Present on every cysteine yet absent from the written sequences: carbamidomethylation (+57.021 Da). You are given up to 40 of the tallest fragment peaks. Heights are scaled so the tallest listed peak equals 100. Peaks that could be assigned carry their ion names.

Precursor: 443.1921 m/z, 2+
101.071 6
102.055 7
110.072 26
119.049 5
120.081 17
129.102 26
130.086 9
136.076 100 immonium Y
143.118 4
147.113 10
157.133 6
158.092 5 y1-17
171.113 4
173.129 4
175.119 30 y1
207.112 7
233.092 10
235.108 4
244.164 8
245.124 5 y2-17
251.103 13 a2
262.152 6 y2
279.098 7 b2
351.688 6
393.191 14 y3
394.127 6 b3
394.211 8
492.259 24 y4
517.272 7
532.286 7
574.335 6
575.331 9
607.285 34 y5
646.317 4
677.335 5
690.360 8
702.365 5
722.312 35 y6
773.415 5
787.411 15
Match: YDDVMSR
P(correct): 99%
Alternatives: n/a
Modified residues: none
Calculated monoisotopic mass: 884.3698 Da
Share of listed intensity explained: 54%
Observed mass: 884.370 Da

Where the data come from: The origin of the sample is Dreissena rostriformis bugensis. Recorded for this sample: material: digestive gland. Protease: trypsin. The data come from Q Exactive HF-X.